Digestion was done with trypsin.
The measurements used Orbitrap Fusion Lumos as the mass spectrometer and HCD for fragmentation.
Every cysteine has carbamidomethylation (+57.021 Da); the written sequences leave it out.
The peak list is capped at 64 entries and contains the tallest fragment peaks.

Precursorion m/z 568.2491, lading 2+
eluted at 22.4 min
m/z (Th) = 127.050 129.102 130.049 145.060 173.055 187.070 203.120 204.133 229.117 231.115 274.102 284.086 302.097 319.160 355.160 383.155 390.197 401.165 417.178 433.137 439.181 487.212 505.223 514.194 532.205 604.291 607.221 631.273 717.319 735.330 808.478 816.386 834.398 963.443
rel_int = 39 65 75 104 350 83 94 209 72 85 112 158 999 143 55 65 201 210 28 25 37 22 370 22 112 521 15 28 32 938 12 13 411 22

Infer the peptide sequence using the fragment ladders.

With m/z 568.2491 and charge 2+, the precursor has a neutral mass of 1134.484 Da.

y ions, from the C-terminus, starting at water plus a proton (19.018):
y2 204.133: +185.115 = a gap that fits G + K (order open)
y3 319.160: +115.027 = D
y4 390.197: +71.037 = A
y5 505.223: +115.026 = D
y6 604.291: +99.068 = V
y7 735.330: +131.039 = M
y8 834.398: +99.068 = V
y9 963.443: +129.045 = E
From the last y ion to the whole peptide (MH+): 172.05 = a gap that fits D + G (order open)

b series, read from the N-terminus, starting from a proton (1.007):
b2 173.055: +172.048 = a gap that fits D + G (order open)
b3 302.097: +129.042 = E
b4 401.165: +99.068 = V
b5 532.205: +131.040 = M
b6 631.273: +99.068 = V

So far the sequence reads {172.048}EVMVDAD{185.115}, with masses in place of the unread parts.

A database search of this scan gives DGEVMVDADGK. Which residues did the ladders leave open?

DG weighs 172.048, for the gap of 172.048.
GK weighs 185.116, for the gap of 185.115.
Calculated mass 1134.486 Da; observed 1134.484 Da.

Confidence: 99%
Labelled peaks: 302.097: b3, 735.330: y7, 604.291: y6, 834.398: y8, 505.223: y5, 173.055: b2, 401.165: b4, 204.133: y2, 390.197: y4, 284.086: b3-H2O, 319.160: y3, 532.205: b5, 274.102: a3, 145.060: a2, 203.120: int. VM-CO, 231.115: int. VM, 187.070: int. GE, 229.117: int. EV, 383.155: b4-H2O, 129.102: y1-H2O, 717.319: y7-H2O, 417.178: int. GEVM, 631.273: b6, 487.212: y5-H2O, 963.443: y9, 514.194: b5-H2O, 816.386: y8-H2O